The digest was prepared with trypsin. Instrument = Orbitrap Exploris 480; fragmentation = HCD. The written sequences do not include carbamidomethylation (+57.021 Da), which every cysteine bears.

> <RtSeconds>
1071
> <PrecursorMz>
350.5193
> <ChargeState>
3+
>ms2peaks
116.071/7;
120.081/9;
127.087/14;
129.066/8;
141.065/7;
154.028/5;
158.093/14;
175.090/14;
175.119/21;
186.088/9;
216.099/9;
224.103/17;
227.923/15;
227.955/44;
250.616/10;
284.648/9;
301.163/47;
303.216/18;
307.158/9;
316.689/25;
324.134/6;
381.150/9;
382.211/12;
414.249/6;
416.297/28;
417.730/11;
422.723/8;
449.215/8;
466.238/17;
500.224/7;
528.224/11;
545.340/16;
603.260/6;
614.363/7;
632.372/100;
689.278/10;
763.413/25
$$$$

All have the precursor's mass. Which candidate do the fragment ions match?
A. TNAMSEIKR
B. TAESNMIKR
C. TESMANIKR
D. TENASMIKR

Candidate A, TNAMSEIKR.

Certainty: high, 99%
What each peak is:
158.093 y1-NH3
175.119 y1
186.088 int(NA)
216.099 b2
303.216 y2
316.689 y5++
382.211 y6++
416.297 y3
417.730 y7++
466.238 y8-NH3++
545.340 y4
614.363 y5-H2O
632.372 y5
763.413 y6